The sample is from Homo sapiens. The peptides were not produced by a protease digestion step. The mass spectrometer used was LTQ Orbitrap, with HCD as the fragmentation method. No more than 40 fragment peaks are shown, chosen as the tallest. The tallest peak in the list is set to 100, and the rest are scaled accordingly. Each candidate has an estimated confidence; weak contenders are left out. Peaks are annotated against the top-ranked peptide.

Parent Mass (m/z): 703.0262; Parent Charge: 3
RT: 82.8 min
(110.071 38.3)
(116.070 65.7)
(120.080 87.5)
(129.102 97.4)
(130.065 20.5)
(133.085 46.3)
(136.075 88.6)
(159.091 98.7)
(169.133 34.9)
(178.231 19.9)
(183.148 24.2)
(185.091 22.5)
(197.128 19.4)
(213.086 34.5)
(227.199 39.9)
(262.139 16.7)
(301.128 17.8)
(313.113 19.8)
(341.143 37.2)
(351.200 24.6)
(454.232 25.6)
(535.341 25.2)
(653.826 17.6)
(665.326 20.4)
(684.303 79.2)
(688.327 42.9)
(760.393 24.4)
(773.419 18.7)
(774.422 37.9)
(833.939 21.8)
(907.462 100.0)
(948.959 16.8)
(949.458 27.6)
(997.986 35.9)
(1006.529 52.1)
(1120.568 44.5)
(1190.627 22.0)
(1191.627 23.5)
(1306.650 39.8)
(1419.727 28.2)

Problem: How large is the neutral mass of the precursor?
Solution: Result 2106.057 Da; calc: (m/z − 1.00728) × 3.

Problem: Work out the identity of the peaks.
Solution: y2 +KD 262.139 | y6 760.393 | y7 +F 907.462 | y8 +V 1006.529 | y9 +N 1120.568 | y10 +W 1306.650 | y10(2+) 653.826 | y11 +L 1419.727 | y15(2+) 948.959 | y16(3+) +P 665.326 | b4 454.232 | b6 +SF 688.327 | a2 183.148 | int(PDQ) 341.143 | immonium F 120.080 | immonium W 159.091 | y15(2+) iso1 949.458

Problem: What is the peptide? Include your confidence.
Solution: LPDQSFLWNVFQRVDKD (very strong, 99%)